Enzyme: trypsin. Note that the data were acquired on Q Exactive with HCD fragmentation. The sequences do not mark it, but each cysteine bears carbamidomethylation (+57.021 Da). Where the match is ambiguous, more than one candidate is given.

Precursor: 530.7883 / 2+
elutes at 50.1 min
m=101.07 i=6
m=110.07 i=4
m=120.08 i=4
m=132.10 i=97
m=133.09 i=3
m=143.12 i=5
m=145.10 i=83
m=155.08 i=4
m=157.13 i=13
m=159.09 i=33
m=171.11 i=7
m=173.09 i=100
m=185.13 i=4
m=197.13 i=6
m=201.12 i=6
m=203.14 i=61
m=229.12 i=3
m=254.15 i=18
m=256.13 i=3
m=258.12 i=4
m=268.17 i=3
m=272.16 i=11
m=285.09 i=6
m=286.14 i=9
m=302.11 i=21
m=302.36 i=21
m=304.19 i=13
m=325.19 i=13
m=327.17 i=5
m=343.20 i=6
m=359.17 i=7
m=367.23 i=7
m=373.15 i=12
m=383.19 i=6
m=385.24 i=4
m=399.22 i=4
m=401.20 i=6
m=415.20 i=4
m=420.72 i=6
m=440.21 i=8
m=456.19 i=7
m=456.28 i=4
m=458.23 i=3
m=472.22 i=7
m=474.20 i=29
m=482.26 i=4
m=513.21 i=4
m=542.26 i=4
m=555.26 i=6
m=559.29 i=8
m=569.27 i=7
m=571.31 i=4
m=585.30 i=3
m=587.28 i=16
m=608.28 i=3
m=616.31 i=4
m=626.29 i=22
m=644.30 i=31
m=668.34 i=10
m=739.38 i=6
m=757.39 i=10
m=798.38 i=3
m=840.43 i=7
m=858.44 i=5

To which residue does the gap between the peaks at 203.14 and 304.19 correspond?
It works out to 101.05, which fits threonine (T) (residue mass 101.05).

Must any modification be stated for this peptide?
The answer is no.

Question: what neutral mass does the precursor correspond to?
The calculation (m/z − 1.00728) × 2 returns 1059.562 Da.

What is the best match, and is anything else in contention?
TAWDIGITAL
Reliability: confident
Other candidates: none close

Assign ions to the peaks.
y1: 132.10
y2: 203.14
y3: 304.19
b2: 173.09
b3: 359.17
b4: 474.20
b5: 587.28
b6: 644.30
b7: 757.39
b8: 858.44
y2-H2O: 185.13
y5-H2O: 456.28
b2-H2O: 155.08
b4-H2O: 456.19
b5-H2O: 569.27
b6-H2O: 626.29
b7-H2O: 739.38
b8-H2O: 840.43
a2: 145.10
a5: 559.29
a6: 616.31
int IG-CO: 143.12
int IG: 171.11
int DI-CO: 201.12
int DI: 229.12
int GIT-H2O: 254.15
int AW: 258.12
int GIT: 272.16
int DIG: 286.14
int WD: 302.11
int GITA: 343.20
int AWD: 373.15
int IGIT: 385.24
int DIGI: 399.22
int WDI: 415.20
int WDIG: 472.22
W immonium: 159.09

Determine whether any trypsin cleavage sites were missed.
Count: 0.